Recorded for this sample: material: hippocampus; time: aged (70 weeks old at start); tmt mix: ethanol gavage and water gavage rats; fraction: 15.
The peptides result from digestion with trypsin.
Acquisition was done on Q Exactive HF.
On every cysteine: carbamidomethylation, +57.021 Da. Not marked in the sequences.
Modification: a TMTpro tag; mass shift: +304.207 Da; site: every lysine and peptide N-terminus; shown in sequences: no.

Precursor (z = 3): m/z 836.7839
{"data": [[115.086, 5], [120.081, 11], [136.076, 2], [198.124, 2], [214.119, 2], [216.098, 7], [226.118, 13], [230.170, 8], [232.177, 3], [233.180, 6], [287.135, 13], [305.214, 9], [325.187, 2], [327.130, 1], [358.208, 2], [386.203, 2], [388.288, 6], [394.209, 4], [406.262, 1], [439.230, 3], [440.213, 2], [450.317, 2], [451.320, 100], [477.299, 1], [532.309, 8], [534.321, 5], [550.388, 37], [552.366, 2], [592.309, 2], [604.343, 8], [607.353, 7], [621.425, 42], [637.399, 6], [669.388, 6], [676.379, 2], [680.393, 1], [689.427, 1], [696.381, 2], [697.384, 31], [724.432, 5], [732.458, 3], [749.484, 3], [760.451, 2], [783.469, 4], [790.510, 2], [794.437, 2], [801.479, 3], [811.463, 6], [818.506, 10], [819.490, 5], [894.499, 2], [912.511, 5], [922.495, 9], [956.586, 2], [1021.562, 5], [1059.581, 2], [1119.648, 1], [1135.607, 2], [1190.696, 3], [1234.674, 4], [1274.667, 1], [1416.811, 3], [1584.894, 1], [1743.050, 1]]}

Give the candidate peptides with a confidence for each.
TAGYPQVNVTNFTSSWK - very high, 99%

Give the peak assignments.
{"120.081": "immonium F", "136.076": "immonium Y", "198.124": "int PQ-CO", "214.119": "int VN", "216.098": "int TN", "226.118": "int PQ", "305.214": "intact tag", "325.187": "int PQV", "406.262": "b1", "439.230": "int PQVN", "451.320": "y1", "477.299": "b2", "534.321": "b3", "637.399": "y2", "669.388": "a4", "697.384": "b4", "724.432": "y3", "794.437": "b5", "811.463": "y4", "894.499": "y5-H2O", "912.511": "y5", "922.495": "b6", "1021.562": "b7", "1059.581": "y6", "1135.607": "b8", "1234.674": "b9", "1274.667": "y8"}

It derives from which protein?
Spectrin beta chain (LOC314251, A6HCB4), residues 187 to 203; it is shared, with other genes numbering 1.